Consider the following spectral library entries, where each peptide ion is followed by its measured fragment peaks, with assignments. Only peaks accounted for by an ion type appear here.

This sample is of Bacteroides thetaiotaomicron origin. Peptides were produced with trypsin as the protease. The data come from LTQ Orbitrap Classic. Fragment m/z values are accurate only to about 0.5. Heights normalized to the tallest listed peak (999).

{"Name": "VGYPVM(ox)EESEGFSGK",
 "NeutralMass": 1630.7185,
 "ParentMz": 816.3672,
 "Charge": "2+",
 "peak_mz": [291.28, 495.28, 496.28, 647.94, 656.97, 663.36, 711.38, 738.49, 766.89, 807.42, 840.43, 969.50, 1116.52, 1117.57, 1137.38, 1215.55, 1312.57, 1341.48],
 "intensity": [25, 50, 17, 43, 999, 23, 67, 373, 28, 48, 50, 66, 131, 12, 24, 25, 238, 31],
 "assignment": ["y3", "y5", "y5 isotope", "y12-H2O++", "y12++", "b6", "y7", "y13++", "y14++", "prec-H2O++", "y8", "y9", "y10", "y10 isotope", "b10", "y11", "y12", "b12"]}
Confidence: 0.99

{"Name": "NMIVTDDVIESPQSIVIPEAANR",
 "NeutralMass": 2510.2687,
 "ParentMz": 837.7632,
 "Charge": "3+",
 "peak_mz": [359.24, 458.41, 647.87, 657.41, 658.54, 691.47, 755.88, 770.50, 771.47, 822.24, 869.52, 871.28, 888.34, 919.30, 928.08, 1001.34, 1002.32, 1027.92, 1130.38, 1131.38, 1133.72, 1217.66],
 "intensity": [43, 31, 98, 999, 149, 440, 292, 420, 102, 130, 463, 528, 162, 113, 881, 166, 56, 121, 508, 156, 98, 57],
 "assignment": ["b3", "b4", "y12++", "y6", "y6 isotope", "y13++", "y14++", "y7", "y7 isotope", "b15++", "y8", "b16++", "b8", "y17++ or b17-H2O++", "b17++", "b9", "b9 isotope", "y19++", "b10", "b10 isotope", "y21++", "b11"]}
Confidence: 0.99

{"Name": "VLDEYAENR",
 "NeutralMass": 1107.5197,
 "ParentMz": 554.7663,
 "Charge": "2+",
 "peak_mz": [185.17, 213.16, 245.21, 289.22, 328.30, 418.25, 419.26, 439.25, 457.27, 458.42, 489.34, 490.38, 505.31, 546.06, 620.31, 652.36, 691.26, 781.47, 820.35, 821.36, 878.42, 879.34, 896.44, 897.53, 1009.56],
 "intensity": [58, 104, 27, 75, 58, 161, 11, 35, 86, 11, 310, 14, 39, 217, 90, 284, 90, 137, 51, 15, 38, 16, 999, 48, 34],
 "assignment": ["a2", "b2", "y4++", "y2", "b3", "y3", "y3 isotope", "b4-H2O", "b4", "b4 isotope", "y4", "y4 isotope", "y8++", "prec-H2O++", "b5", "y5", "b6", "y6", "b7", "b7 isotope", "y7-H2O", "y7-H2O isotope", "y7", "y7 isotope", "y8"]}
Confidence: 0.99